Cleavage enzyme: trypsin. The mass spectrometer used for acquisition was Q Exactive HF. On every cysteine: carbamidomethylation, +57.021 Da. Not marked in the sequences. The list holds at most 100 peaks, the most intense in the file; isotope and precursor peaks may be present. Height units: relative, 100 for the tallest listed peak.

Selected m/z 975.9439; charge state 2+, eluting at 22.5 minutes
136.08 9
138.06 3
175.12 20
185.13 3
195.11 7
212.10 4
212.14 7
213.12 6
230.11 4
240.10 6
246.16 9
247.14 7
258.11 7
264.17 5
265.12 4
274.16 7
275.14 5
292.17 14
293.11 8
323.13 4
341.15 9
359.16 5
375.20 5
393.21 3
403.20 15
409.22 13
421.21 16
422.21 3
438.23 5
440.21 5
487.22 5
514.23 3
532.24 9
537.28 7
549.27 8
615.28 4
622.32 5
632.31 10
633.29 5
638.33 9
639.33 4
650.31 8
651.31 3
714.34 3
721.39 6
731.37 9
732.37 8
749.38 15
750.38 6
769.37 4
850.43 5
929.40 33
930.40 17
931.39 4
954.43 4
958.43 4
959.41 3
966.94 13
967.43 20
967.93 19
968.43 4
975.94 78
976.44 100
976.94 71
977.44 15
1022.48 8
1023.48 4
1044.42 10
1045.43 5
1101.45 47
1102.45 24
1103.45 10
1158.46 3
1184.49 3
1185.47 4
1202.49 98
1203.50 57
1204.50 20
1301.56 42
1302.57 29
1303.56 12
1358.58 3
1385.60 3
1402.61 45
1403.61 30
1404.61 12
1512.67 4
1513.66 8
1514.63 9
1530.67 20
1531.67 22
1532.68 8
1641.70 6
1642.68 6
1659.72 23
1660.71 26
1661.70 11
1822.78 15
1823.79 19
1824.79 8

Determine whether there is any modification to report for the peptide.
Modifications to report: none.

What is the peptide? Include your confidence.
1. KYEQTVTGDCMTQYAR, probability 0.99

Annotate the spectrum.
136.08 -> Imm-Y | 175.12 -> y1 | 212.10 -> internal QT-H2O | 230.11 -> internal QT | 240.10 -> internal EQ-H2O | 246.16 -> y2 | 258.11 -> internal EQ | 264.17 -> a2 | 265.12 -> internal YE-CO | 274.16 -> b2-H2O | 275.14 -> b2-NH3 | 292.17 -> b2 | 293.11 -> internal YE | 341.15 -> internal EQT-H2O | 359.16 -> internal EQT | 393.21 -> a3 | 403.20 -> b3-H2O | 409.22 -> y3 | 421.21 -> b3 | 532.24 -> b4-NH3 | 537.28 -> y4 | 549.27 -> b4 | 622.32 -> a5 | 632.31 -> b5-H2O | 633.29 -> b5-NH3 | 638.33 -> y5 | 639.33 -> y5 isotope | 650.31 -> b5 | 651.31 -> b5 isotope | 721.39 -> a6 | 731.37 -> b6-H2O | 749.38 -> b6 | 750.38 -> b6 isotope | 769.37 -> y6 | 850.43 -> b7 | 929.40 -> y7 | 930.40 -> y7 isotope | 966.94 -> prec-H2O++ | 967.43 -> prec-NH3++ | 967.93 -> prec-NH3++ isotope | 968.43 -> prec-NH3++ 2nd isotope | 975.94 -> prec++ | 976.44 -> prec++ isotope | 976.94 -> prec++ 2nd isotope | 977.44 -> prec++ 3rd isotope | 1022.48 -> b9 | 1044.42 -> y8 | 1045.43 -> y8 isotope | 1101.45 -> y9 | 1102.45 -> y9 isotope | 1103.45 -> y9 2nd isotope | 1184.49 -> y10-H2O | 1185.47 -> y10-NH3 | 1202.49 -> y10 | 1203.50 -> y10 isotope | 1204.50 -> y10 2nd isotope | 1301.56 -> y11 | 1302.57 -> y11 isotope | 1303.56 -> y11 2nd isotope | 1402.61 -> y12 | 1403.61 -> y12 isotope | 1404.61 -> y12 2nd isotope | 1512.67 -> y13-H2O | 1513.66 -> y13-NH3 | 1530.67 -> y13 | 1531.67 -> y13 isotope | 1532.68 -> y13 2nd isotope | 1641.70 -> y14-H2O | 1642.68 -> y14-NH3 | 1659.72 -> y14 | 1822.78 -> y15 | 1823.79 -> y15 isotope | 1824.79 -> y15 2nd isotope